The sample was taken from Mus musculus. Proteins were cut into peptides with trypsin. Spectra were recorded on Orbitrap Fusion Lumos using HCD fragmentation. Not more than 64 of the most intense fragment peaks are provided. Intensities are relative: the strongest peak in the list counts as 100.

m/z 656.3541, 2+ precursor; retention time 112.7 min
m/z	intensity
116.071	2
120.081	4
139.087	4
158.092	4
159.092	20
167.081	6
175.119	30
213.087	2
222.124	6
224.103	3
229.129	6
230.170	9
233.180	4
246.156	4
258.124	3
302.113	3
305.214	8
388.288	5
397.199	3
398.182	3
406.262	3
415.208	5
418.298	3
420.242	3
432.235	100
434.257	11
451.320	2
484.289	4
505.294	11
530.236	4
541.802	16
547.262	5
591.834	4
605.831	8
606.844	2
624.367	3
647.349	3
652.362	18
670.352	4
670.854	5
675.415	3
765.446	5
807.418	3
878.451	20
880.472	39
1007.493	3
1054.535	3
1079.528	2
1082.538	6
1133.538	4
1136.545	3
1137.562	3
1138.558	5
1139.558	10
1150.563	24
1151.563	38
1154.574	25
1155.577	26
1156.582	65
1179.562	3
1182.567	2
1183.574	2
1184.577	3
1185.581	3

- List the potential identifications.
  (tmtpro)-EAFIDWAR [very strong, 99%]

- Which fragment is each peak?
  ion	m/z
y1	175.119
y2	246.156
y3	432.235
y4	547.262
y6	807.418
y7	878.451
b1	434.257
b2	505.294
b3	652.362
b4	765.446
b5	880.472
y1-NH3	158.092
y2-NH3	229.129
y3-NH3	415.208
y4-NH3	530.236
a1	406.262
a3	624.367
prec-H2O++	647.349
int(WA)	258.124
int(DW)	302.113
imm F	120.081
imm W	159.092
tag ion	305.214